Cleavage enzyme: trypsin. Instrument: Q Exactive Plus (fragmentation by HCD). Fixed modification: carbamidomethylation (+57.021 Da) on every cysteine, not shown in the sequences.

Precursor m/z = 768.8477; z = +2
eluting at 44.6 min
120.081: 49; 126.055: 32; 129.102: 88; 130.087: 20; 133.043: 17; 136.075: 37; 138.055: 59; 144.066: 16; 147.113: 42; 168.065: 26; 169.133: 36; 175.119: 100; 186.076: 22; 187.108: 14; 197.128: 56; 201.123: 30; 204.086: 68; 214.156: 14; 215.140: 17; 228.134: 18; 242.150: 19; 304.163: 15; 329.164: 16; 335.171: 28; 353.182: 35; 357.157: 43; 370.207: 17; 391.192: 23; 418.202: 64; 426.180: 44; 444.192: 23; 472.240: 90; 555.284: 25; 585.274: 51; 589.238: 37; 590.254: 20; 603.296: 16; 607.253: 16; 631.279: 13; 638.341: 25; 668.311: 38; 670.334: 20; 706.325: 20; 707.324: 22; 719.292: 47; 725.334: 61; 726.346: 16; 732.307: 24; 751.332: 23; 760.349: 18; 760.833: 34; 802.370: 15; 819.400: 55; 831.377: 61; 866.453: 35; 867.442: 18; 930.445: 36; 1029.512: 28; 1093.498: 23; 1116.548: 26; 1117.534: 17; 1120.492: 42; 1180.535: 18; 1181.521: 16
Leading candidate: [+26.0157]-LGCSYVVM[+15.9949]GHSER
Posterior probability: 90%
Close rivals: none close
Modifications: an acetaldehyde adduct on the N-terminus and oxidation on M8
Error: -3.4 ppm
Matched intensity: 40%
Cleavages seen: 10 of 12
Observed mass: 1535.681 Da
Peak assignments: imm(C(cam)) = 133.043, imm(Y) = 136.075, a2+ = 169.133, y1+ = 175.119, b2+ = 197.128, y2+ = 304.163, a3+ = 329.164, b3+ = 357.157, y3+ = 391.192, b4-H2O+ = 426.180, b4+ = 444.192, y5+ = 585.274, b5-H2O+ = 589.238, b5+ = 607.253, y6-CH4SO+ = 668.311, b6+ = 706.325, y6+ = 732.307, p-NH3++ = 760.349, y7+ = 831.377, y8-CH4SO+ = 866.453, y8+ = 930.445, y9-CH4SO+ = 1029.512, y9+ = 1093.498, y10-CH4SO+ = 1116.548, y10+ = 1180.535